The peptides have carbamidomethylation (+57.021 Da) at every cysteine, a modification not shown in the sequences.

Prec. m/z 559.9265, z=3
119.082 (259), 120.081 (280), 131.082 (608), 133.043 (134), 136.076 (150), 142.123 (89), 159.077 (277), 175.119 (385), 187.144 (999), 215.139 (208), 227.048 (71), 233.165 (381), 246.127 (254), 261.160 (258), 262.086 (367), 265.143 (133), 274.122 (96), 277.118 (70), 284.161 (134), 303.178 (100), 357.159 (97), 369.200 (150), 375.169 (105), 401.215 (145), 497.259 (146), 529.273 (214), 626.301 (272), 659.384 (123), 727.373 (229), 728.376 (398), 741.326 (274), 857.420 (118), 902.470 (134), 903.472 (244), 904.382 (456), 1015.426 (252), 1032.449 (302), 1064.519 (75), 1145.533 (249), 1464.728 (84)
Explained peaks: 175.119 is y1 +R, 369.200 is y3 +GH, 497.259 is y4 +Q, 626.301 is y5 +E, 741.326 is y6 +D, 1032.449 is y8 +QY, 1145.533 is y9 +L, 159.077 is b2 +SA, 1015.426 is y8-NH3, 131.082 is a2, 357.159 is int. ITC-H2O, 375.169 is int. ITC, 133.043 is C(cam) immonium, 136.076 is Y immonium
Putative peptide: SAITCLQYDEQGHR
Conf.: 99%
PTMs: only the fixed ones; Formula: C69H108N22O25S; Calculated mass: 1676.7577 Da; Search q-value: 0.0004; Order not shown by the fragments: S1-A2, I3-C5, Q7-Y8, G12-H13

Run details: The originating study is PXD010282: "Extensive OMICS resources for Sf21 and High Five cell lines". Organisms in this study: Spodoptera frugiperda and Trichoplusia ni. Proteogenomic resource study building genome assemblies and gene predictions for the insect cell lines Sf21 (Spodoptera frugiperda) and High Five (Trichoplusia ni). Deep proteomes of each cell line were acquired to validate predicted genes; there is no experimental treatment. Sample conditions: strain: Sf21; material: cells; extract: tryptic peptides, high pH reversed-phase prefractionated; method: MaxQuant Andromeda peak list, HCD FTMS. Protein digestion was performed with trypsin. The software merged each recognised isotope cluster into one peak at charge 1.